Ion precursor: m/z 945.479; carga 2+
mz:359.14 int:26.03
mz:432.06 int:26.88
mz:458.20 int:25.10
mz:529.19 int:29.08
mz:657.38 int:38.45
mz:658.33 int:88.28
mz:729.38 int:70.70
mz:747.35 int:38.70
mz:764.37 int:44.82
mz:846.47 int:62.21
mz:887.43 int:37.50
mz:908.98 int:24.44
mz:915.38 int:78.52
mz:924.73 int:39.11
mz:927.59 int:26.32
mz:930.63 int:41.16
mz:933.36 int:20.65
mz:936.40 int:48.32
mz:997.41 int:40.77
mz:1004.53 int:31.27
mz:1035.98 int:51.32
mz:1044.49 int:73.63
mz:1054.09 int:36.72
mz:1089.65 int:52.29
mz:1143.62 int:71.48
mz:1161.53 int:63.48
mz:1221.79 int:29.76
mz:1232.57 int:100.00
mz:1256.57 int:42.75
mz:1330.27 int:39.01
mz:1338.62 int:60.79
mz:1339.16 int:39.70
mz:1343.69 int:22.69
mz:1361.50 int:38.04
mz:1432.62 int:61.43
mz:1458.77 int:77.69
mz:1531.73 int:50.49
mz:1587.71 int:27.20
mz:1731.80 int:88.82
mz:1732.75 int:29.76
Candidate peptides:
1) [TMT6plex]-EVAEAWEVLSDEQR | 0.99
Modified residues: a TMT 6/10/11-plex tag on the N-terminus
Matched intensity: 61%
Bonds covered: 12 of 13
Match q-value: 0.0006
From protein: Curved DNA-binding protein (cbpA, Q7AFV7)
Location: 48-61
Taxon: Escherichia coli
Order taken from the database: Q13-R14
What each peak is:
1232.57,y10
658.33,b4
915.38,b6
1458.77,b11
1044.49,b7
1143.62,b8
729.38,b5
1161.53,y9
846.47,y7
1432.62,y12
1531.73,y13
936.40,p-18^2
1256.57,b9
747.35,y6
1361.50,y11
887.43,a6
529.19,y4-18 or b3
1587.71,b12
432.06,y3
359.14,b1
458.20,b2
1343.69,b10

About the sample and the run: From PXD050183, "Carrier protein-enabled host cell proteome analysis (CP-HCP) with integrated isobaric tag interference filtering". Biological source: Escherichia coli. Conditions of this sample: strain: DH5-alpha; material: cell lysate digest; medium: LB broth. Protein cleavage by trypsin. Acquisition details: instrument Orbitrap Fusion, fragmentation CID. The fragment scans are low resolution (about ±0.5 m/z).